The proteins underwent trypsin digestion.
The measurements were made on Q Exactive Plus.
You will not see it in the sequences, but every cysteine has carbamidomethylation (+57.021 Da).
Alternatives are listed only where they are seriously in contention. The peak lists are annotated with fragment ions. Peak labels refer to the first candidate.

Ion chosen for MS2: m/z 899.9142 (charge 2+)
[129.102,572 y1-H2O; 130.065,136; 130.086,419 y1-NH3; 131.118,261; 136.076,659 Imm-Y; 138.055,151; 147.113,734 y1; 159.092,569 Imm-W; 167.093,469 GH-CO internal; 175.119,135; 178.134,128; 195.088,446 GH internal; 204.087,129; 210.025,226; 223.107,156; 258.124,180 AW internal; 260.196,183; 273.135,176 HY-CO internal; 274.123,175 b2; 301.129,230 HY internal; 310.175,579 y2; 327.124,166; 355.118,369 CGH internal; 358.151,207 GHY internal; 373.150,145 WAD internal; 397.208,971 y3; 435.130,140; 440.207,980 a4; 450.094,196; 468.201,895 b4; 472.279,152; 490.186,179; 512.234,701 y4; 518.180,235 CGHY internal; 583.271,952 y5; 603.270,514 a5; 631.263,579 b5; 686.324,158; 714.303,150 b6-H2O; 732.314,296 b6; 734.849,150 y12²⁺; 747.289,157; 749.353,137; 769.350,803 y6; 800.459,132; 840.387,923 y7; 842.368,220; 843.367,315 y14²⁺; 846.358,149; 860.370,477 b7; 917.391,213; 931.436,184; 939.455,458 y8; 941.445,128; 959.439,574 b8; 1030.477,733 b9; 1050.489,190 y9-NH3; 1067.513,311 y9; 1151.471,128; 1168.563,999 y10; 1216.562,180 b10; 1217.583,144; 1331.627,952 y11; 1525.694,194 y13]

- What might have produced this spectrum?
  ICGHYTQVAWADSYK (0.99)

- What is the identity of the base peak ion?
  The peak at m/z 1168.563 is y10: the last 10 residues (TQVAWADSYK), charge 1+.